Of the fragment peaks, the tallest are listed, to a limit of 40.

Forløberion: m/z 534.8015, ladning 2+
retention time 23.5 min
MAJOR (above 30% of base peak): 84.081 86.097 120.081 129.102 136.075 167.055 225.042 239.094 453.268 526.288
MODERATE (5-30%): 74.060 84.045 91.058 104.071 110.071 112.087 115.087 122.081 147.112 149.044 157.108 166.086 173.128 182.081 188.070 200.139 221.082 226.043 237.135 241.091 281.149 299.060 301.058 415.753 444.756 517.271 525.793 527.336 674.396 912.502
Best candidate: RSVALFRGY
Conf.: 0.99
Not ruled out: n/a
Elemental formula: C49H77N15O12
Calculated monoisotopic mass: 1067.5876 Da
Precursor error: +0.8 ppm
Intensity explained: 45%
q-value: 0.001
Taxon: Homo sapiens
Peaks accounted for: L/I immonium = 86.097 | R-17 immonium = 112.087 | F immonium = 120.081 | Y immonium = 136.075 | y(1) = 182.081 | y(2) = 239.094 | b(7)(2+) = 415.753 | precursor-18(2+) = 525.793 | precursor-17(2+) = 526.288 | b(5) = 527.336 | b(6) = 674.396 | y(8) = 912.502

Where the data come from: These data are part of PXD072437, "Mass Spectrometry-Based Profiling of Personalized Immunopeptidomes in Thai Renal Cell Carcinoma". Taxon: Homo sapiens. Sample details: material: kidney tumour tissue; clinical group: renal cell carcinoma; extract: HLA class I immunopeptides (W6/32 immunoprecipitation); fraction: 3. The experiment did not involve protease digestion of the sample. Run on Q Exactive HF.